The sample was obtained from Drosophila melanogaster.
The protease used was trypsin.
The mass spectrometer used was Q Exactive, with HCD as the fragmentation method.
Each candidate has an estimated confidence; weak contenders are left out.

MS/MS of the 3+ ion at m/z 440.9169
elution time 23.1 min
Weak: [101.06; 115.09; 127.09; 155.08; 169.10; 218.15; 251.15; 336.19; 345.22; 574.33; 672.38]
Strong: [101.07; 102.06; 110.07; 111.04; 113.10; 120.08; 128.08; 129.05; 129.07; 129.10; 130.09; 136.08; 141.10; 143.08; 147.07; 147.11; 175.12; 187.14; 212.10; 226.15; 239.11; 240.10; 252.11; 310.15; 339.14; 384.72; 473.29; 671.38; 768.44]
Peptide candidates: {"QQAPKPPTQAVR": "99%"}
Molecular formula: C57H97N19O17; Theoretical neutral mass: 1319.7310 Da; Precursor mass error: -1.6 ppm; Protein's organism: Drosophila melanogaster; Neutral mass: 1319.729 Da; Order taken from the database: Q1-K5, A10-V11
Marked peaks:
- a1, 101.07
- y1, 175.12
- b2-H2O, 239.11
- b2-NH3, 240.10
- b3-H2O, 310.15
- y6(2+), 336.19
- y3, 345.22
- y7(2+), 384.72
- y4, 473.29
- y5, 574.33
- y6, 671.38
- y7, 768.44